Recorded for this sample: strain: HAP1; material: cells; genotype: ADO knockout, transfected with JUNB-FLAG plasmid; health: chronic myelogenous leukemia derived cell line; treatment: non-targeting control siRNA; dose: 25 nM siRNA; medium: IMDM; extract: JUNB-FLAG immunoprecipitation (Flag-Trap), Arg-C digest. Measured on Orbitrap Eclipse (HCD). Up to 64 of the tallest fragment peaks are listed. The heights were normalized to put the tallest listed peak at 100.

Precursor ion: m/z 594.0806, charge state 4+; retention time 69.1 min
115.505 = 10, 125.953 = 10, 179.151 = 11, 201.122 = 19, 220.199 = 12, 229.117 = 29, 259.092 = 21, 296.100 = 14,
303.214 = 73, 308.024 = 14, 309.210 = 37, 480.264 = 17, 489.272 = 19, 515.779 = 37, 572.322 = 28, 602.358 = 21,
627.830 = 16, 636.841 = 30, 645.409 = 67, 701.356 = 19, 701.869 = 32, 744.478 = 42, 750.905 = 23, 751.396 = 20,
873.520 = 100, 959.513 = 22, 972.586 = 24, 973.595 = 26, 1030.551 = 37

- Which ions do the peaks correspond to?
  * 201.122 = VE-CO internal
* 229.117 = VE internal
* 259.092 = EE internal
* 303.214 = y2
* 480.264 = y8++
* 489.272 = y4
* 515.779 = y9++
* 572.322 = y10++
* 602.358 = y5
* 627.830 = y11-H2O++
* 636.841 = y11++
* 645.409 = b5
* 701.356 = y12++
* 744.478 = b6
* 750.905 = y13++
* 873.520 = b7
* 959.513 = y8
* 972.586 = b8
* 973.595 = b8 13C
* 1030.551 = y9

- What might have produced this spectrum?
  VLRYLVEVEELAEEVLADKR, very high, 99%